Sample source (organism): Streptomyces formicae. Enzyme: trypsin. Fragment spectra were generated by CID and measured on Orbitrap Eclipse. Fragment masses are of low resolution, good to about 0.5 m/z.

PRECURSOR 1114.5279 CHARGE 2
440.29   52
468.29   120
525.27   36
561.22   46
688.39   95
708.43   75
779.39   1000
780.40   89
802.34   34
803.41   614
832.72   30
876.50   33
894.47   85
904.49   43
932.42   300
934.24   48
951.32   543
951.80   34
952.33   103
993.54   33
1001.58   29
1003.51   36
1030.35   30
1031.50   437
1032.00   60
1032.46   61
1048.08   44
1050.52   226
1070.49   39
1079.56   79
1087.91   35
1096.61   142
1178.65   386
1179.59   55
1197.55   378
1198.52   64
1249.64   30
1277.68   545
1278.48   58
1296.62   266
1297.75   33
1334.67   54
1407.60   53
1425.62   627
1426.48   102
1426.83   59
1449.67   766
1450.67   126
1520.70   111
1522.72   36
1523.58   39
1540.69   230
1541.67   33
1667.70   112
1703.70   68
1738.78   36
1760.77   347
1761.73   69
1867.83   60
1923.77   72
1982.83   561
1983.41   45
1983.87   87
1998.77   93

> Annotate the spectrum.
440.29 -> a1+, 468.29 -> b1+, 525.27 -> b2+, 561.22 -> y5+, 688.39 -> b3+, 708.43 -> y6+, 779.39 -> y7+, 780.40 -> y7+ isotope, 803.41 -> b4+, 876.50 -> y8-H2O+, 894.47 -> y8+, 904.49 -> a5+, 932.42 -> b5+, 951.32 -> y9+, 1003.51 -> a6+, 1031.50 -> b6+, 1050.52 -> y10+, 1178.65 -> b7+, 1197.55 -> y11+, 1198.52 -> y11+ isotope, 1249.64 -> a8+, 1277.68 -> b8+, 1278.48 -> b8+ isotope, 1296.62 -> y12+, 1297.75 -> y12+ isotope, 1334.67 -> b9+, 1407.60 -> y13-H2O+, 1425.62 -> y13+, 1426.48 -> y13+ isotope, 1449.67 -> b10+, 1450.67 -> b10+ isotope, 1520.70 -> b11+, 1522.72 -> y14-H2O+, 1523.58 -> y14-NH3+, 1540.69 -> y14+, 1541.67 -> y14+ isotope, 1667.70 -> b12+, 1703.70 -> y15+, 1738.78 -> b13+, 1760.77 -> y16+, 1761.73 -> y16+ isotope, 1867.83 -> b14+, 1982.83 -> b15+

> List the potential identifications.
(tmtpro)-YGYDEVFVGDAFAEDAR, probability 99%

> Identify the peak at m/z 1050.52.
m/z 1050.52 is due to y10+, that is, the last 10 residues (VGDAFAEDAR), charge 1+.

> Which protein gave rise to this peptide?
Quinone oxidoreductase (KY5_4594c, A0A291QDC8), residues 182 to 198.

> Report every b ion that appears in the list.
b1, b2, b3, b4, b5, b6, b7, b8, b9, b10, b11, b12, b13, b14 and b15.

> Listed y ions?
y5, y6, y7, y8, y9, y10, y11, y12, y13, y14, y15 and y16.